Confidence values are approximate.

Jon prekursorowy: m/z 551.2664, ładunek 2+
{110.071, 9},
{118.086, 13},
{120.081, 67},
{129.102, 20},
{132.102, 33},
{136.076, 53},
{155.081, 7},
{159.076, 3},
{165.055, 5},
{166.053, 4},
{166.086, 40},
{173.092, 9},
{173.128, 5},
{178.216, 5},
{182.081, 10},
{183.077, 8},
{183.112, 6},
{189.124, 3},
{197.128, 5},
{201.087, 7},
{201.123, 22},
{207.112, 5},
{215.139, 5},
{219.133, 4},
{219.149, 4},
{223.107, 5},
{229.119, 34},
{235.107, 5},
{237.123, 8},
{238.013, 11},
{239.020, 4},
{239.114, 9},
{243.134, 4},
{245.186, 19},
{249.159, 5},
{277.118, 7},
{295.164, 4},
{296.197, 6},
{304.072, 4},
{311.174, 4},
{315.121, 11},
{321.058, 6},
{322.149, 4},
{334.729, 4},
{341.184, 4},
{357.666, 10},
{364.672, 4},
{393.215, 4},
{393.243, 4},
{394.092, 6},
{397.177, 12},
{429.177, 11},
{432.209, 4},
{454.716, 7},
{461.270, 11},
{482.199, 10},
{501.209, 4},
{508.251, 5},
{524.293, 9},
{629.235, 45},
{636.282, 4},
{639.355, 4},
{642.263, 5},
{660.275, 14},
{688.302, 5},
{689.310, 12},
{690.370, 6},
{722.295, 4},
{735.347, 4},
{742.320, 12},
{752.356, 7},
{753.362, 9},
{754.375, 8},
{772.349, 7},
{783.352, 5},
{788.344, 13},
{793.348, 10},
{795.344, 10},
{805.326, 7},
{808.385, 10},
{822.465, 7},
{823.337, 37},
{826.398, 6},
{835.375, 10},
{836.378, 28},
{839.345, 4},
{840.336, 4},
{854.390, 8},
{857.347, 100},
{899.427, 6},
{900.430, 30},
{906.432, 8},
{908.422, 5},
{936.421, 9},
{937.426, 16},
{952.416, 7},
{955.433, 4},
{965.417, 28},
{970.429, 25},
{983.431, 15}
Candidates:
* THDQM(ox)IDLL (0.90)
* SHEQM(ox)IDLL (0.10)
The fragments do not clearly separate these candidates.
Modifications: oxidation on M5 | Formula: C46H76N12O17S | Monoisotopic mass: 1100.5172 Da | Matched intensity: 26% | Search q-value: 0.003 | From protein: Signal-induced proliferation-associated 1-like protein 3 (SIPA1L3, O60292)
Interpreted peaks for the first candidate:
b(7)	857.347
b(5)	629.235
y(1)	132.102
b(8)	970.429
y(2)	245.186
b(6)	742.320
b(7)++	429.177
b(5)++	315.121
b(4)	482.199
b(7)-CH4SO	793.348
b(2)	239.114
Imm-H	110.071
b(8)-CH4SO	906.432
b(8)-H2O	952.416

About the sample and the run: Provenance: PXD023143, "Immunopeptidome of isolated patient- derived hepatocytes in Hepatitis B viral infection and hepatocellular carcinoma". The sample comes from Homo sapiens. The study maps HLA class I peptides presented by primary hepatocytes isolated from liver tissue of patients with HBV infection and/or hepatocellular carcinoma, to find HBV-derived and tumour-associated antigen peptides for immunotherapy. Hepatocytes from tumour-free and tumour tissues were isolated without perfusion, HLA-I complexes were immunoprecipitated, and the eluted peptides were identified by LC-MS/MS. Sample conditions: extract: HLA-I bound peptides (immunoprecipitation). Digestion protocol: none (no protease). Spectra from Orbitrap Fusion Lumos, fragmentation method HCD.